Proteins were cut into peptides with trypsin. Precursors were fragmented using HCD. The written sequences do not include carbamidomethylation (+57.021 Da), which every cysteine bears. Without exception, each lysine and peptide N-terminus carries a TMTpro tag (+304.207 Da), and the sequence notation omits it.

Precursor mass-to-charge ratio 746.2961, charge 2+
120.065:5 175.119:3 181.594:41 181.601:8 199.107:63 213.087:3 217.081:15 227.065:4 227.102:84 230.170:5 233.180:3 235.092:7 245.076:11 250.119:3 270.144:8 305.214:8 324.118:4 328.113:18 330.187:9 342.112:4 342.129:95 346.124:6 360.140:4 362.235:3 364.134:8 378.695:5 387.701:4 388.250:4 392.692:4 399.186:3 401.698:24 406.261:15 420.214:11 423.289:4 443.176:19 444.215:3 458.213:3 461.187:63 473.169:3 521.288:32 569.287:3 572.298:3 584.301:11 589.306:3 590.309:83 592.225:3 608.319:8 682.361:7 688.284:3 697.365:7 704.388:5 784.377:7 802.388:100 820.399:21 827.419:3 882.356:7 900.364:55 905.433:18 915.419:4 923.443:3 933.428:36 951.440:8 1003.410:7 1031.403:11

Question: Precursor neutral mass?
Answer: It is 1490.578 Da, since (m/z − 1.00728) × 2 gives that value.

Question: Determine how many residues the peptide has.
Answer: Residue count: 10.

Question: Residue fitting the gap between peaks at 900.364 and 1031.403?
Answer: The residue matching the gap of 131.039 is methionine (M), residue mass 131.040.

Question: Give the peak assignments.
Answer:
mz,ion
120.07,y1 +T
235.09,y2 +D
364.13,y3 +E
461.19,y4 +P
592.23,y5 +M
406.26,b1 +T
521.29,b2 +D
688.28,b3 +S[Phospho]
900.36,b5 +PD
1031.40,b6 +M
217.08,y2-H2O
346.12,y3-H2O
443.18,y4-H2O
590.31,b3-H3PO4
802.39,b5-H3PO4
882.36,b5-H2O
933.43,b6-H3PO4
1003.41,a6
199.11,int. PE-CO
213.09,int. PD
227.07,int. ED-H2O
227.10,int. PE
245.08,int. ED
324.12,int. PED-H2O
342.13,int. PED
473.17,int. DMPE
305.21,cleaved tag

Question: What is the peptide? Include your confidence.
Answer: TDS[Phospho]PDMPEDT
Certainty: firm, 99%

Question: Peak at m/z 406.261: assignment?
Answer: The peak at m/z 406.261 is assigned to b1, which represents the first residue (T), charge 1+.

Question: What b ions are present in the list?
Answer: b1, b2, b3, b5 and b6.

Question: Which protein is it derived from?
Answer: DET1- and DDB1-associated protein 1 (Dda1, Q9D9Z5), residues 93 to 102.